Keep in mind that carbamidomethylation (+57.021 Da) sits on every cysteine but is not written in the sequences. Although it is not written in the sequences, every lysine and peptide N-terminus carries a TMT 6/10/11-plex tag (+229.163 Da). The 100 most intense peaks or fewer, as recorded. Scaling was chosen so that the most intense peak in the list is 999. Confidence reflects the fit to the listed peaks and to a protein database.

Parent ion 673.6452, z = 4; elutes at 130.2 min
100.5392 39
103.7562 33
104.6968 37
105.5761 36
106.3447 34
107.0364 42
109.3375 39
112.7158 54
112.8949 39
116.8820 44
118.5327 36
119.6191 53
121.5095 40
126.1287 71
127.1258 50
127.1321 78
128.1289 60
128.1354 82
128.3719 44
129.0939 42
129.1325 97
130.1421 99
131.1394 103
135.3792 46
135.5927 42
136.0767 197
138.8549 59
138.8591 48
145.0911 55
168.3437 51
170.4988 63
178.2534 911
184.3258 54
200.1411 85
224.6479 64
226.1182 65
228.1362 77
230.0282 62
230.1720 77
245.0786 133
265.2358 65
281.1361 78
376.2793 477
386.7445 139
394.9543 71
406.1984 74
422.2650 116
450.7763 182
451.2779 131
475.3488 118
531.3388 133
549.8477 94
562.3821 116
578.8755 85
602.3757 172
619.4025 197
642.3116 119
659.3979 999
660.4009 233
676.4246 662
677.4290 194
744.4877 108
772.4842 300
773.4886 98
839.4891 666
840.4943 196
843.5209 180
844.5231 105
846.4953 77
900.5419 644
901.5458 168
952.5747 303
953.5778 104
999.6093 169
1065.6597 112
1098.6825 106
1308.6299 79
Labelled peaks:
ion	m/z
b5	659.3979
y6	839.4891
y5	676.4246
b8	900.5419
y1	376.2793
y7	952.5747
b6	772.4842
b5 iso1	660.4009
y4	619.4025
imm(Y)	136.0767
y6 iso1	840.4943
y5 iso1	677.4290
b7	843.5209
b4	602.3757
b9	999.6093
b8 iso1	901.5458
internal-DE	245.0786
b3	531.3388
y2	475.3488
y3	562.3821
y8	1065.6597
a6	744.4877
b10	1098.6825
b7 iso1	844.5231
y7 iso1	953.5778
reporter ion	131.1394
reporter ion	130.1421
b6 iso1	773.4886
reporter ion	129.1325
internal-NI-CO	200.1411
reporter ion	128.1354
reporter ion	127.1321
whole tag	230.1720
internal-NI	228.1362
reporter ion	126.1287
reporter ion	128.1289
reporter ion	127.1258
Best hit: STLAGIAGVVADEVNILYGGSVK
Confidence: 99%
Chemical formula: C115[13C]8H205N27[15N]2O37
Calculated mass: 2690.5260 Da
Cleavages seen: 16 of 22
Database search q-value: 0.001
Neutral mass: 2690.552 Da

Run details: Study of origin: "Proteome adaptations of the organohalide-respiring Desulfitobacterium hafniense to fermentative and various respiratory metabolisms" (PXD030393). The sample under study is from Desulfitobacterium hafniense DCB-2. Enzymatic digestion was performed using trypsin. Spectra were recorded on Orbitrap Fusion Lumos using HCD fragmentation.